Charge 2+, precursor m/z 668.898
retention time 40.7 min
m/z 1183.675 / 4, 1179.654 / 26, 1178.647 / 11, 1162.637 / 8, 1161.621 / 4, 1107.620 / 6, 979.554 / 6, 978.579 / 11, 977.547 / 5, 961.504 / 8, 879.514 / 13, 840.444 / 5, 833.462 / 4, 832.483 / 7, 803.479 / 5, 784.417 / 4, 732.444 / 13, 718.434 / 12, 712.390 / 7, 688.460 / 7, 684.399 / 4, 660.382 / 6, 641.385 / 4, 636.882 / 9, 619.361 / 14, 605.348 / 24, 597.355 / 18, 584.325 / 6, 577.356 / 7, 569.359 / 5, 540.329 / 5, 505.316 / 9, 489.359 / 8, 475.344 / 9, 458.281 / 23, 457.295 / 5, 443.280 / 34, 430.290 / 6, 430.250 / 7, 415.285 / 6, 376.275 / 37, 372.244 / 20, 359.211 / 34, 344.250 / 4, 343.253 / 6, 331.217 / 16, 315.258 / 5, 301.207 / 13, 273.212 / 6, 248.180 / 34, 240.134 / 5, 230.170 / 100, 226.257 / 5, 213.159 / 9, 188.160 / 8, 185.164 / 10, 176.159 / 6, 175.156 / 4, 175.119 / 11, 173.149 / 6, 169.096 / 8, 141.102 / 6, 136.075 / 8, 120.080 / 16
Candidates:
  [TMT6plex]-EVFLNEK[TMT6plex] (prob. 99%)
Mods: a TMT 6/10/11-plex tag on the N-terminus and a TMT 6/10/11-plex tag on K7; Calculated monoisotopic mass: 1335.7804 Da; Explained intensity: 46%; Bond coverage: 6 of 6; Observed mass: 1335.781 Da; Residues whose order the peaks leave open: none
Identified fragments:
m/z 120.080: immonium F
m/z 230.170: intact tag
m/z 331.217: a1
m/z 359.211: b1
m/z 376.275: y1
m/z 430.290: a2
m/z 458.281: b2
m/z 505.316: y2
m/z 577.356: a3
m/z 605.348: b3
m/z 619.361: y3
m/z 660.382: parent-NH3 2+
m/z 718.434: b4
m/z 732.444: y4
m/z 832.483: b5
m/z 879.514: y5
m/z 978.579: y6

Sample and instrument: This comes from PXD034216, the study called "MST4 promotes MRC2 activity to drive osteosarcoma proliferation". The biological material was derived from Homo sapiens. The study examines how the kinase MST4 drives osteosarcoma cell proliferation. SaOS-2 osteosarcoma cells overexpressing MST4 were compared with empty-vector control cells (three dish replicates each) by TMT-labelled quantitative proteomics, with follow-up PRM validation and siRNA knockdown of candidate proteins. Sample conditions: strain: SaOS-2; material: osteosarcoma cells; tmt mix: MST4 overexpression and empty vector control, three replicates each. Protein digestion was performed with trypsin. Acquisition details: instrument Orbitrap Fusion, fragmentation HCD.